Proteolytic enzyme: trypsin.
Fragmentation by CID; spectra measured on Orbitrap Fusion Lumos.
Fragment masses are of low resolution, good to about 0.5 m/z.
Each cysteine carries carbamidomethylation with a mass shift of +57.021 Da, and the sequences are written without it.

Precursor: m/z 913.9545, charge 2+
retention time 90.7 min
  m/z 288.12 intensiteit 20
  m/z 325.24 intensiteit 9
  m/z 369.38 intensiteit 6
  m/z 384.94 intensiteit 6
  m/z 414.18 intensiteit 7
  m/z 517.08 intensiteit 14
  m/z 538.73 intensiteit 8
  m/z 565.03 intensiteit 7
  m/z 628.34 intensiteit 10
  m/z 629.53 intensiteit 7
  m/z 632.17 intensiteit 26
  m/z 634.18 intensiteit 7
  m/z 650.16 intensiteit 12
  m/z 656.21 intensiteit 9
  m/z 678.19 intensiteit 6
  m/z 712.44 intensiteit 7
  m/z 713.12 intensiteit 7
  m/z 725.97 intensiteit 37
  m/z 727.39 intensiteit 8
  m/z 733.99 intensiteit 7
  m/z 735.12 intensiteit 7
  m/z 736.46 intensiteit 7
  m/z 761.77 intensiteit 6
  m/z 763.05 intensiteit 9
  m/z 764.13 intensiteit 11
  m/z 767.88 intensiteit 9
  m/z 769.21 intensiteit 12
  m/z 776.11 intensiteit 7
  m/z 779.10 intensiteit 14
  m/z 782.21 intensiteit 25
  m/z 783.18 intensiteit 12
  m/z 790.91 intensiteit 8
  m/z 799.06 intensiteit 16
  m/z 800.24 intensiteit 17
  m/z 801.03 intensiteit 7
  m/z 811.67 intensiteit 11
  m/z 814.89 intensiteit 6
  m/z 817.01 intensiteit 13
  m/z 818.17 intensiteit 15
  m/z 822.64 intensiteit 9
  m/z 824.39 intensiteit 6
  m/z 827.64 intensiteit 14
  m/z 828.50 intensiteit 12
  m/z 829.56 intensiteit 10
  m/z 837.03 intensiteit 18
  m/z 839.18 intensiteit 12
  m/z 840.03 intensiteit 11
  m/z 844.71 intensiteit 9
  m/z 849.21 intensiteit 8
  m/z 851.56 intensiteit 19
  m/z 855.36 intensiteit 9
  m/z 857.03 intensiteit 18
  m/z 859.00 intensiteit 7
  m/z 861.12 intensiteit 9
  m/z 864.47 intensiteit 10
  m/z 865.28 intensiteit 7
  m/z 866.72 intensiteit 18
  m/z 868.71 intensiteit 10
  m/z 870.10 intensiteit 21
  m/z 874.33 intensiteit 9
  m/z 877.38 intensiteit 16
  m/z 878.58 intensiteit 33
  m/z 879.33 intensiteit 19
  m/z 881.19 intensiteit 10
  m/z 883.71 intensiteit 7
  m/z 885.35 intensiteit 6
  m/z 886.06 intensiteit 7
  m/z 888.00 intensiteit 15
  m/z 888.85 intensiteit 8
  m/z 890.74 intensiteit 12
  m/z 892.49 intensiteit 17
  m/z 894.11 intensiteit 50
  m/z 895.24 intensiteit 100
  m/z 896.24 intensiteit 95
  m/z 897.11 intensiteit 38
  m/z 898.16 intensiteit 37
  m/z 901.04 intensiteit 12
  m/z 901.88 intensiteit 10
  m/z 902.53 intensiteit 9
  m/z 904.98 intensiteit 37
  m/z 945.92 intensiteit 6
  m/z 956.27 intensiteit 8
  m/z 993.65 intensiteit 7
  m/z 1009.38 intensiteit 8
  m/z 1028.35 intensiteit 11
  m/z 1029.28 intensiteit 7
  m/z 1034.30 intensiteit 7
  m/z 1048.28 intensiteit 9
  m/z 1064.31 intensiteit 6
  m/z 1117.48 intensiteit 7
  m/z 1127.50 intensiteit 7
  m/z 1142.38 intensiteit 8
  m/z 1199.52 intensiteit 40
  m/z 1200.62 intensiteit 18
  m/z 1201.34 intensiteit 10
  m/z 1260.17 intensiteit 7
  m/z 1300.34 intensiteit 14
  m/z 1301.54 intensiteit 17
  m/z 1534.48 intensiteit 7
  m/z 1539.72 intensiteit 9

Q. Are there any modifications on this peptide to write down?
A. Negative.

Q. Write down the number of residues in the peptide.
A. A total of 16 residues.

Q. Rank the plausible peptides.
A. NIADLTGNIPWDNDLR, probability 99%

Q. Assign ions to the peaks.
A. 288.12 y2; 517.08 y4; 632.17 y5; 818.17 y6; 1028.35 y8; 1142.38 y9; 1199.52 y10; 1300.34 y11; 857.03 y15^2+; 414.18 b4; 628.34 b6; 1009.38 b10; 1539.72 b14; 782.21 b8-NH3; 800.24 y6-H2O or y14^2+; 904.98 prec-H2O^2+; 783.18 b8-NH3 isotope; 1029.28 y8 isotope; 1200.62 y10 isotope

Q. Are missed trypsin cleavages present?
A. None were missed.